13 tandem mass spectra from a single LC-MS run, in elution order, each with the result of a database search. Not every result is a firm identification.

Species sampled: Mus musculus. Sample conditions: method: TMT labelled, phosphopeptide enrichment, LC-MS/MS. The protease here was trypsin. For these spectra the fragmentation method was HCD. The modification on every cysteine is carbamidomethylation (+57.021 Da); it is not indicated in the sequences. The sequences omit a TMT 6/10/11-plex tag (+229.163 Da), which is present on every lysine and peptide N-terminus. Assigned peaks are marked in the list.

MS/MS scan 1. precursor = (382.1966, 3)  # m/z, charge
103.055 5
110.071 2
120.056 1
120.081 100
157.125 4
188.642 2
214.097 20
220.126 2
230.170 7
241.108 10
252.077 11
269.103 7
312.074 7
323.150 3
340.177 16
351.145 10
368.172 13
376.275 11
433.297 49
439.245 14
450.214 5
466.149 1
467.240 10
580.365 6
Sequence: no peptide assigned

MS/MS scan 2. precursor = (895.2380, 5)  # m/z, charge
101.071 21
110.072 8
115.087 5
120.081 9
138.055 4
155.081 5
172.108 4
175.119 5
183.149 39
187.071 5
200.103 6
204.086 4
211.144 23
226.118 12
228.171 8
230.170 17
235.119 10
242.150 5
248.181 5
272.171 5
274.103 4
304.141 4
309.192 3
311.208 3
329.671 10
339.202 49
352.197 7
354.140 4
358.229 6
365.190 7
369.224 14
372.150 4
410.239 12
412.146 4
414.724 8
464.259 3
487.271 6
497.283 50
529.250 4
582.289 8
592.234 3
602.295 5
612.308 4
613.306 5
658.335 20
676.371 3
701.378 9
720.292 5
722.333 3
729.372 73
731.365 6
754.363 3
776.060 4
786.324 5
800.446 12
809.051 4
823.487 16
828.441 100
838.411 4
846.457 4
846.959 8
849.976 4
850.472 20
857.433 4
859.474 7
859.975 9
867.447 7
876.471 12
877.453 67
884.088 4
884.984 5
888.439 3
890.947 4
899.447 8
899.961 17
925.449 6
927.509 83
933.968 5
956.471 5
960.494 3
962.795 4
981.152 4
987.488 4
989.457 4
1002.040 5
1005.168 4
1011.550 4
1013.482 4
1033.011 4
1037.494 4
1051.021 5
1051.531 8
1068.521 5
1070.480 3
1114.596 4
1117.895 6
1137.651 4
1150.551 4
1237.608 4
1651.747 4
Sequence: not identified

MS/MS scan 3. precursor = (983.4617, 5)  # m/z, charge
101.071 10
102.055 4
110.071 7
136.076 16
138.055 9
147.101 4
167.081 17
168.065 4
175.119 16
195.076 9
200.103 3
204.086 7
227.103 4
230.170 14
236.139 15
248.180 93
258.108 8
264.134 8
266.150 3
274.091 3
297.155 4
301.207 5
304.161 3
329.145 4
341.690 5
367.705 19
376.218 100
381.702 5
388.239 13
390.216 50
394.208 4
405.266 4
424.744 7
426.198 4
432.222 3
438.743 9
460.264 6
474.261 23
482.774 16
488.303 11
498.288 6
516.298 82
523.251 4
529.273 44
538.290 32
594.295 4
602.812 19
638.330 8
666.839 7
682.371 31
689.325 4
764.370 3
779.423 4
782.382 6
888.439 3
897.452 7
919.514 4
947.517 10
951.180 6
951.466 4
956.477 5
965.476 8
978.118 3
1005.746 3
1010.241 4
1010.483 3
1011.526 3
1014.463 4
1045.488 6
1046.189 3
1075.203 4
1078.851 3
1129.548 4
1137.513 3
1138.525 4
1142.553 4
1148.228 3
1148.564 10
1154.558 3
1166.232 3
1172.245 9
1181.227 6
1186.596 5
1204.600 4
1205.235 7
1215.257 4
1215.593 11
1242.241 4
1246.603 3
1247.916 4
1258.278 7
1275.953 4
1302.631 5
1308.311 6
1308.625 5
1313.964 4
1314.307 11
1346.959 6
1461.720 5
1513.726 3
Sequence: unassigned

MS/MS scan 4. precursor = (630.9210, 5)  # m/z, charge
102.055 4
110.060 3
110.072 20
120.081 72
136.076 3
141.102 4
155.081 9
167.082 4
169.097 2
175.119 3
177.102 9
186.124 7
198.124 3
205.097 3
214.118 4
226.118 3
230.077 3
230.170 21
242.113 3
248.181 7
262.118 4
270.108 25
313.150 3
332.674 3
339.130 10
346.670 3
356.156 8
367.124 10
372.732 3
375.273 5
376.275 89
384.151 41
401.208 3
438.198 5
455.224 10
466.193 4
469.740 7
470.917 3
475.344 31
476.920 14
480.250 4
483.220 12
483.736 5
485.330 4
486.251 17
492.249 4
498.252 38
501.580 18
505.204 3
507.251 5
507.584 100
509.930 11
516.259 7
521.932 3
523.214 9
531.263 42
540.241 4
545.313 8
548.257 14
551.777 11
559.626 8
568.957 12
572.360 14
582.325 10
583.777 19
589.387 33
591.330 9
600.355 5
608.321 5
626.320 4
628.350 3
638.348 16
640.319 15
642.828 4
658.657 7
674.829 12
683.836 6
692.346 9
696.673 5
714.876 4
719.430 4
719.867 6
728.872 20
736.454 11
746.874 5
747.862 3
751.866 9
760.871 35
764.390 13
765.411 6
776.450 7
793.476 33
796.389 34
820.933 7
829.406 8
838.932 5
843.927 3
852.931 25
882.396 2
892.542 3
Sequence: no peptide assigned

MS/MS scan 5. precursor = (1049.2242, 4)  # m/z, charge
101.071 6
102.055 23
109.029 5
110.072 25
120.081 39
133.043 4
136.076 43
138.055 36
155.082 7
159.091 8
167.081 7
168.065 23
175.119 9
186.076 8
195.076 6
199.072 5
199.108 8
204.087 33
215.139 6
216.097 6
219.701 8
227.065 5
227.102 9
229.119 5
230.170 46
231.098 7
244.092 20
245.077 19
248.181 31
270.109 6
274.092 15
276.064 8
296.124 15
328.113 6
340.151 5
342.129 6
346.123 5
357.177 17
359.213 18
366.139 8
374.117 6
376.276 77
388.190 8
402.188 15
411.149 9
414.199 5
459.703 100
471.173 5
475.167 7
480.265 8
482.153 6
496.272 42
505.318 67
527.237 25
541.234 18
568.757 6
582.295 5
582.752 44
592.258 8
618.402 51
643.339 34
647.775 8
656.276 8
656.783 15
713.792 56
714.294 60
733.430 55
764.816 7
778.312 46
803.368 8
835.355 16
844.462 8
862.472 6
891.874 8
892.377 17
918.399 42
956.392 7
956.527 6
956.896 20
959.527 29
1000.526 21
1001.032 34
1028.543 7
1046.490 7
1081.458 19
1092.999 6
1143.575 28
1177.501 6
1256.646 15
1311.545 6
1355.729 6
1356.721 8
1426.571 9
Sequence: none found

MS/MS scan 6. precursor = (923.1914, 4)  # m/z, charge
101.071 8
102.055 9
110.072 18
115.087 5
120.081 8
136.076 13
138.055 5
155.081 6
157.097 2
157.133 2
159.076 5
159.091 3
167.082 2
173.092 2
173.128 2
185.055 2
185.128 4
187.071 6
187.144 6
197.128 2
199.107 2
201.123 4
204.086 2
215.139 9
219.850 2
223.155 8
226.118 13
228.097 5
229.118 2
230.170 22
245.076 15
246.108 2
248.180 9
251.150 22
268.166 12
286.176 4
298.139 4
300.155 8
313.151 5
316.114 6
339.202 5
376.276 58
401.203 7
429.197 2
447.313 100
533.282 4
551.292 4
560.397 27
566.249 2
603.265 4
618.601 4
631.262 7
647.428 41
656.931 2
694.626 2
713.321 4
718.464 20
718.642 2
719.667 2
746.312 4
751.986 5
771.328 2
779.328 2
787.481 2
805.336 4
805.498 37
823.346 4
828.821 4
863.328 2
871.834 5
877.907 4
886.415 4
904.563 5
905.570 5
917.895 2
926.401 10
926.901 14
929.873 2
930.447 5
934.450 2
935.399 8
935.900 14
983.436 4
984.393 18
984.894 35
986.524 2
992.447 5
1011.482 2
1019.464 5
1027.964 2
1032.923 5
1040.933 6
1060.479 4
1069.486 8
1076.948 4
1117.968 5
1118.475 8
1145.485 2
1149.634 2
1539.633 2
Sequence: no confident match

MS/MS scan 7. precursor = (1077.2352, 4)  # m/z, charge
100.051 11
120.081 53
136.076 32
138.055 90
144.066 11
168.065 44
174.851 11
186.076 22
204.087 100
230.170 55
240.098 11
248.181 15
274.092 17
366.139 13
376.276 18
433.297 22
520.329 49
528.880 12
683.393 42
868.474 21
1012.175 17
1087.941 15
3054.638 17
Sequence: not identified

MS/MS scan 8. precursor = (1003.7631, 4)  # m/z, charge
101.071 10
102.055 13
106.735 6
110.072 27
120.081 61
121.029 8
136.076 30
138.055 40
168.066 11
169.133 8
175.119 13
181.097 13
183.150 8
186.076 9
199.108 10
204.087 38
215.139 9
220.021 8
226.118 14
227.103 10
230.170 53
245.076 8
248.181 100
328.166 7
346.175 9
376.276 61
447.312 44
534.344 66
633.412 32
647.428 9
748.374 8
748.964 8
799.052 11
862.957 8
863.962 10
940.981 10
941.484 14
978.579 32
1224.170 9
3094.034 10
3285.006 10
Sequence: no peptide assigned

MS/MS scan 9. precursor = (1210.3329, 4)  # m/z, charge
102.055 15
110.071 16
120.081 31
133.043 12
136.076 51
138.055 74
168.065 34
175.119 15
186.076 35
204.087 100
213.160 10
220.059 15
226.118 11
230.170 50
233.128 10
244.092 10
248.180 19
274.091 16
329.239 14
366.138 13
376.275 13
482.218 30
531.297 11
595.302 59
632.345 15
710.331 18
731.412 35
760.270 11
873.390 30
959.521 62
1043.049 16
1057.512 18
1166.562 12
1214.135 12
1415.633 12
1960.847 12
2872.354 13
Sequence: no confident match

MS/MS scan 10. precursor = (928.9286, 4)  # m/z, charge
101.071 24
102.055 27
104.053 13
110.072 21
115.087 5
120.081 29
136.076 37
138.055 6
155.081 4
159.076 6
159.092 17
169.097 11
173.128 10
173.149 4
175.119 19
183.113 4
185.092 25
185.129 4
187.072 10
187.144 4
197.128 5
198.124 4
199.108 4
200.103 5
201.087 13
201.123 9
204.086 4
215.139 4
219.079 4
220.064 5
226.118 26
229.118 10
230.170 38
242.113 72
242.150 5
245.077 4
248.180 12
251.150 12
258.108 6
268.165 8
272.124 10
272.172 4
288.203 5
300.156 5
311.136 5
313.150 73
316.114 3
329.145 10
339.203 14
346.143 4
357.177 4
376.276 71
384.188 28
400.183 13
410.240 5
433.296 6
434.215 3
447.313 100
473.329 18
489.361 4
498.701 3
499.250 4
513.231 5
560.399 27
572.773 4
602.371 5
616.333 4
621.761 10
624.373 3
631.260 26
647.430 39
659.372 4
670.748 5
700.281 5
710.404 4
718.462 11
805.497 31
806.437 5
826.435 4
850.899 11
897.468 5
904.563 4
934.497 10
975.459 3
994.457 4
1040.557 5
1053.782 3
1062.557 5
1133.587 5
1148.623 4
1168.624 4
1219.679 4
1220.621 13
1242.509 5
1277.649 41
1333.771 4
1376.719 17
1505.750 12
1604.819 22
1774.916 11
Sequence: no confident match

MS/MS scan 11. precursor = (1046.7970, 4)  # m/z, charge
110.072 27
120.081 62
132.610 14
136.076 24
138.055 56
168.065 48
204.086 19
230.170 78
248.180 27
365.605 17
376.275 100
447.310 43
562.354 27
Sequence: no peptide assigned

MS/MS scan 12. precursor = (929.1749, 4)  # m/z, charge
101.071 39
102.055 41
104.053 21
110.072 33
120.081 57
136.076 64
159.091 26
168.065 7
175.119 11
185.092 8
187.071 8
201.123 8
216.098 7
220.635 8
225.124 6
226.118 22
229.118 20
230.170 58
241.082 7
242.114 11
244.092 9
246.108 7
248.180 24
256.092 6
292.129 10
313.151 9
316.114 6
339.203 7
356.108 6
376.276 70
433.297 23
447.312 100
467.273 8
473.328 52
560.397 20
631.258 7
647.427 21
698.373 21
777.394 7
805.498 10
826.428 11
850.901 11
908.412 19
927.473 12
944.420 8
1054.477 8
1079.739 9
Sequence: none found

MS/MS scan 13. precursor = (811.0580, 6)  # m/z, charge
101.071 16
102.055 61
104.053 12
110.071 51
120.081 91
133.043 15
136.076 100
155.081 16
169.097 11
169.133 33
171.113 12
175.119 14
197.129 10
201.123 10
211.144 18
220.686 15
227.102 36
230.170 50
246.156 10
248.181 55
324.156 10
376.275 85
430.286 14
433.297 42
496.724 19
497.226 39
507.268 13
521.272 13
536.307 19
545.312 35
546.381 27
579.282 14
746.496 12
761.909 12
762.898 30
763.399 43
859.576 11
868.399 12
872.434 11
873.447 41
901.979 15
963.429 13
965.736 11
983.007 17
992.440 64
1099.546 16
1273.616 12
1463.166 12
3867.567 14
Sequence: unassigned